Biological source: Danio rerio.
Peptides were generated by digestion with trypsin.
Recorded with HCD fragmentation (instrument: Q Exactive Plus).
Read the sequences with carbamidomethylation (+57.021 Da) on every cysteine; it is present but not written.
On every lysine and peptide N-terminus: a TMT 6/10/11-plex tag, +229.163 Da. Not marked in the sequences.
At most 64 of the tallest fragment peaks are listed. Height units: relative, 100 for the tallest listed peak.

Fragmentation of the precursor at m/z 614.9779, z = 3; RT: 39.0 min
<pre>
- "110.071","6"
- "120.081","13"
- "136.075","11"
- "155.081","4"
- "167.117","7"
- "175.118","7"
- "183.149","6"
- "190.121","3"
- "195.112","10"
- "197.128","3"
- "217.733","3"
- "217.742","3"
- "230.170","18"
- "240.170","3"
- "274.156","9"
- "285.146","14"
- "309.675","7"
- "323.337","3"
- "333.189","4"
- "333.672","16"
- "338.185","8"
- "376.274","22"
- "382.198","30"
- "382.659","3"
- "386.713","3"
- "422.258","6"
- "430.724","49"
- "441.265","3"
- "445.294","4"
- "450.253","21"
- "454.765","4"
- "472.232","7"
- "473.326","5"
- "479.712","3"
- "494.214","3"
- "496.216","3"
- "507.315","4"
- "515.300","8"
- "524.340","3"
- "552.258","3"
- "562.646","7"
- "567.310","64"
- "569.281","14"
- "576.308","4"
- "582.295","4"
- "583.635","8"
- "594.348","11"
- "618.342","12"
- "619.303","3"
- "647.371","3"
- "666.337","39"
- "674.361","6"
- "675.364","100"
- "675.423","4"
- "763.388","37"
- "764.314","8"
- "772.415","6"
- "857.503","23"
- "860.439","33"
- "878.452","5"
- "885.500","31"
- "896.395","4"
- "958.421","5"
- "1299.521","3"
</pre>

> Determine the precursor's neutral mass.
The calculation (m/z − 1.00728) × 3 returns 1841.912 Da.

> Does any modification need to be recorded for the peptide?
Yes, it is modified: phosphorylation on S14.

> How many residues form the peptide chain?
The peptide is 15 residues long.

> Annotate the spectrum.
m/z 175.118: y1
m/z 764.314: y6
m/z 382.659: y6++
m/z 958.421: y8
m/z 479.712: y8++
m/z 450.253: b2
m/z 618.342: b4
m/z 675.364: b5
m/z 772.415: b6
m/z 885.500: b7
m/z 472.232: y4-H3PO4
m/z 569.281: y5-H3PO4
m/z 285.146: y5-H3PO4++
m/z 666.337: y6-H3PO4
m/z 333.672: y6-H3PO4++
m/z 763.388: y7-H3PO4
m/z 382.198: y7-H3PO4++
m/z 860.439: y8-H3PO4
m/z 430.724: y8-H3PO4++
m/z 422.258: a2
m/z 647.371: a5
m/z 857.503: a7
m/z 155.081: internal-GP
m/z 167.117: internal-PP-CO
m/z 195.112: internal-PP
m/z 136.075: imm Y
m/z 230.170: whole tag

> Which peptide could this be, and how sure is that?
GYPAGPLPPPPPMS[Phospho]R, 99%

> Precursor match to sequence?
theoretical_mz=614.9774; error=+0.9 ppm.

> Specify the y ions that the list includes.
y1, y6 and y8.